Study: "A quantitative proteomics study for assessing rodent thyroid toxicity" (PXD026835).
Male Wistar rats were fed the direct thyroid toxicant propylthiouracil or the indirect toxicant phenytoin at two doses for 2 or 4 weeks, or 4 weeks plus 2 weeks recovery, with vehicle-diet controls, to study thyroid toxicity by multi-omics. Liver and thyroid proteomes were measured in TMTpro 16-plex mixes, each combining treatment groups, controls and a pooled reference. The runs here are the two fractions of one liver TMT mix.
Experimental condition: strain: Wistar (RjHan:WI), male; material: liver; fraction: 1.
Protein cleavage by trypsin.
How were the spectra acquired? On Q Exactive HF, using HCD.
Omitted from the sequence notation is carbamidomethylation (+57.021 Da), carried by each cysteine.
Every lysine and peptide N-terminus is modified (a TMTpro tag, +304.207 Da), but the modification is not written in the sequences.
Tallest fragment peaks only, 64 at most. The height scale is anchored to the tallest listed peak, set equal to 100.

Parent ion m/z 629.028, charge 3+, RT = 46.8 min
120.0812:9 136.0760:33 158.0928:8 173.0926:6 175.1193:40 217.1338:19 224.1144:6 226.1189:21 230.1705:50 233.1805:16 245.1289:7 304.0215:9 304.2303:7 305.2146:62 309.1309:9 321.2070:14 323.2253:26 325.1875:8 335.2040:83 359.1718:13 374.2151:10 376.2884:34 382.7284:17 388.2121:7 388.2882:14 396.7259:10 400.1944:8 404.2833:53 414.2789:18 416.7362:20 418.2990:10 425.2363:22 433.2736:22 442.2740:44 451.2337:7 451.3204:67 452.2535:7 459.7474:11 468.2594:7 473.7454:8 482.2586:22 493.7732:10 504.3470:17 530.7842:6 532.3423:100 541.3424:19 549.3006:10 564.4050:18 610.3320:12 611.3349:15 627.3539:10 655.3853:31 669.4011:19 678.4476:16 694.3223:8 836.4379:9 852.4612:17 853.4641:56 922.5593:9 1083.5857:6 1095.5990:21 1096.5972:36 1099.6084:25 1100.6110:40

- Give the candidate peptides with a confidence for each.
  HVNHGNPFNLK [very strong, 99%]

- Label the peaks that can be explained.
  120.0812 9 imm. F
136.0760 33 unassigned
158.0928 8 unassigned
173.0926 6 unassigned
175.1193 40 unassigned
217.1338 19 unassigned
224.1144 6 unassigned
226.1189 21 unassigned
230.1705 50 unassigned
233.1805 16 unassigned
245.1289 7 unassigned
304.0215 9 unassigned
304.2303 7 unassigned
305.2146 62 cleaved tag
309.1309 9 internal-NHG
321.2070 14 unassigned
323.2253 26 unassigned
325.1875 8 unassigned
335.2040 83 unassigned
359.1718 13 internal-NPF
374.2151 10 unassigned
376.2884 34 unassigned
382.7284 17 unassigned
388.2121 7 b4-NH3^2
388.2882 14 unassigned
396.7259 10 b4^2
400.1944 8 unassigned
404.2833 53 unassigned
414.2789 18 a1
416.7362 20 unassigned
418.2990 10 unassigned
425.2363 22 b5^2
433.2736 22 unassigned
442.2740 44 b1
451.2337 7 unassigned
451.3204 67 y1
452.2535 7 unassigned
459.7474 11 unassigned
468.2594 7 unassigned
473.7454 8 b6-NH3^2
482.2586 22 b6^2
493.7732 10 unassigned
504.3470 17 unassigned
530.7842 6 b7^2
532.3423 100 unassigned
541.3424 19 b2
549.3006 10 unassigned
564.4050 18 y2
610.3320 12 unassigned
611.3349 15 unassigned
627.3539 10 unassigned
655.3853 31 b3
669.4011 19 unassigned
678.4476 16 y3
694.3223 8 unassigned
836.4379 9 unassigned
852.4612 17 unassigned
853.4641 56 unassigned
922.5593 9 unassigned
1083.5857 6 unassigned
1095.5990 21 unassigned
1096.5972 36 unassigned
1099.6084 25 unassigned
1100.6110 40 unassigned